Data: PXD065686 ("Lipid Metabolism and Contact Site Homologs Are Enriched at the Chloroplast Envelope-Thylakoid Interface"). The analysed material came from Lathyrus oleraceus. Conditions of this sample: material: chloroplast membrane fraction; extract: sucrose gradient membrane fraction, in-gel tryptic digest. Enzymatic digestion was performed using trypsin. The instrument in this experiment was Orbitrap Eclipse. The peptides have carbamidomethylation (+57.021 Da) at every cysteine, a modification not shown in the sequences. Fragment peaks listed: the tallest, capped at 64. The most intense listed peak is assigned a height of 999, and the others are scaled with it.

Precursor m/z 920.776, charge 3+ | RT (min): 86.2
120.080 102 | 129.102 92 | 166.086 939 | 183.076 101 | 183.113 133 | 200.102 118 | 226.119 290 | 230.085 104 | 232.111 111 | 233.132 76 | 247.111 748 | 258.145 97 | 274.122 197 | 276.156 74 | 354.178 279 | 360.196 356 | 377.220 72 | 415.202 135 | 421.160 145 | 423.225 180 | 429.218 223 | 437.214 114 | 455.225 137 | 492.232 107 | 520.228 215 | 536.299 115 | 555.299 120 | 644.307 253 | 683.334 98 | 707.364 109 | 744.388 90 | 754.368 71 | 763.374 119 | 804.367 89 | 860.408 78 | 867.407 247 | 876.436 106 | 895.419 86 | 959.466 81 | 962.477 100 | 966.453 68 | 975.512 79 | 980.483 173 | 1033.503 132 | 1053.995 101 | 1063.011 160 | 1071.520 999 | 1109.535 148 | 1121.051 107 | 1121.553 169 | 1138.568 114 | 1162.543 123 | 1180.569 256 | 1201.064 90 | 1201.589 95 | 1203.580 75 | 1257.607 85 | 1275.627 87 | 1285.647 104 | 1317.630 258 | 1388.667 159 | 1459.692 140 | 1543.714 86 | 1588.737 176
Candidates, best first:
  VM(+15.99)LCVPQQTVEAAHAEICGNLFEK - 0.99
Calculated monoisotopic mass: 2759.3081 Da
Explained peaks: 120.080 imm F, 129.102 y1-H2O, 183.113 b2-CH4SO, 226.119 internal PQ, 247.111 b2, 258.145 y2-H2O, 274.122 internal LC, 276.156 y2, 354.178 internal PQQ, 360.196 b3, 421.160 internal M(+15.99)LC, 423.225 y3, 455.225 internal PQQT, 492.232 a4, 520.228 b4, 555.299 b5-CH4SO, 683.334 internal PQQTVE, 707.364 y6, 867.407 y7, 962.477 y8-H2O, 980.483 y8, 1063.011 y19-NH3++, 1071.520 y19++, 1109.535 y9, 1121.051 y20++, 1121.553 y20++ isotope, 1162.543 y10-H2O, 1180.569 y10, 1201.064 y21++, 1257.607 y22++, 1317.630 y11, 1388.667 y12, 1459.692 y13, 1588.737 y14